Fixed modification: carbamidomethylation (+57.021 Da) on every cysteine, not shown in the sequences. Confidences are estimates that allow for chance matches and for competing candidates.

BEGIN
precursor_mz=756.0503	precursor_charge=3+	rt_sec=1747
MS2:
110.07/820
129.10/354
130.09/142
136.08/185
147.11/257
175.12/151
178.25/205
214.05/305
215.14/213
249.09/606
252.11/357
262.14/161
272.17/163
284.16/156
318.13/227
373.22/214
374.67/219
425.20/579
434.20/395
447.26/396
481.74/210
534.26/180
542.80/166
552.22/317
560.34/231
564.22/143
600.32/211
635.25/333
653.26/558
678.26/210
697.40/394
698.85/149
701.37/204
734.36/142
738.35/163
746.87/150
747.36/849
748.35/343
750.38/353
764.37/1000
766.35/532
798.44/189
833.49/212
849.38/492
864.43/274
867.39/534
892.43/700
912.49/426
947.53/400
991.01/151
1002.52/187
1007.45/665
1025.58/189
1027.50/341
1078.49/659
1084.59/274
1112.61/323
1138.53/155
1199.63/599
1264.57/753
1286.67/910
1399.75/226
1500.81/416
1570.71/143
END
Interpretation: HNDNATITLSSSLNTHIGKDK
Chance of being right: 0.99
Molecular formula: C94H156N30O35
Calculated mass: 2265.1349 Da
Precursor mass error: -2.6 ppm
Cleavages seen: 16 of 20
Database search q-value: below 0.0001
Measured neutral mass: 2265.129 Da
Annotation: 1286.67 (y12), 110.07 (imm H), 1199.63 (y11), 425.20 (b8-H2O 2+), 653.26 (b6), 867.39 (b8), 766.35 (b7), 849.38 (b8-H2O), 912.49 (y8), 1500.81 (y14), 447.26 (y4), 434.20 (b8 2+), 697.40 (y6), 252.11 (b2), 129.10 (y1-H2O), 750.38 (precursor-NH3 3+), 635.25 (b6-H2O), 1112.61 (y10), 552.22 (b5), 147.11 (y1), 560.34 (y5), 318.13 (b6-H2O 2+), 1399.75 (y13), 374.67 (b7-H2O 2+), 215.14 (internal TI), 600.32 (y11 2+), 481.74 (b9-H2O 2+), 798.44 (y7), 1025.58 (y9), 534.26 (b10 2+), 738.35 (a7), 262.14 (y2), 130.09 (y1-NH3)
Probably mixed in: TM(+15.99)WADGAPGYQSGR [z=2] - 175.12 (y1), 249.09 (b2), 764.37 (y7), 892.43 (y9), 1007.45 (y10), 1078.49 (y11), 1264.57 (y12)

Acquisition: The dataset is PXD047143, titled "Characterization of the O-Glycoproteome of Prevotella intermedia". The sample material stems from Prevotella intermedia ATCC 25611 = DSM 20706. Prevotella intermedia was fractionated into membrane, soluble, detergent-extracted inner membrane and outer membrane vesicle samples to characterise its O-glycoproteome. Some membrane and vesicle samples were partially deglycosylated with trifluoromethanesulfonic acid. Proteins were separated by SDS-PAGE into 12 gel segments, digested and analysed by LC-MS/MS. The sample: strain: ATCC 25611. The protein sample was treated with trypsin for digestion. Note that the instrument was Orbitrap Fusion Lumos.